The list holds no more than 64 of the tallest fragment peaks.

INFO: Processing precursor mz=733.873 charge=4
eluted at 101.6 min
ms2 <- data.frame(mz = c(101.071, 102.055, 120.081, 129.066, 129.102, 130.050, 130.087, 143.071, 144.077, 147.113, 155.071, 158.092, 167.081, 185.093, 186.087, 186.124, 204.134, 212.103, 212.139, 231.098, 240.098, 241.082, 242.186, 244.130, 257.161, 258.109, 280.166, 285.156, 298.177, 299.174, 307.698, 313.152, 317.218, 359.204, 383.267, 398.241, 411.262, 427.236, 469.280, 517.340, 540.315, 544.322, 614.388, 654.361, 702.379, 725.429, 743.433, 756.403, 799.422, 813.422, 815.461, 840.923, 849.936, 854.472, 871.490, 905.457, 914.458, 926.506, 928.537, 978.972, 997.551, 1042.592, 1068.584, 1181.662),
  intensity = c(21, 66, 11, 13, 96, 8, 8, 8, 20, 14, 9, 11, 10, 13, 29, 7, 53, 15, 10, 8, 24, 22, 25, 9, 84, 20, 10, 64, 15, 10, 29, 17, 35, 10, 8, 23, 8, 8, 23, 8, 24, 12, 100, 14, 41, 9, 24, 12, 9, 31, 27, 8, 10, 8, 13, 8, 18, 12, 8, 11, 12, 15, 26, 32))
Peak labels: nothing assigned
Assignment: unidentified
Neutral mass: 2931.463 Da

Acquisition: Sample from Homo sapiens. Experimental condition: material: skin stratum corneum (tape strip); clinical group: actinic keratosis lesion. Peptides were produced with trypsin as the protease. Note that the data were acquired on Q Exactive with HCD fragmentation.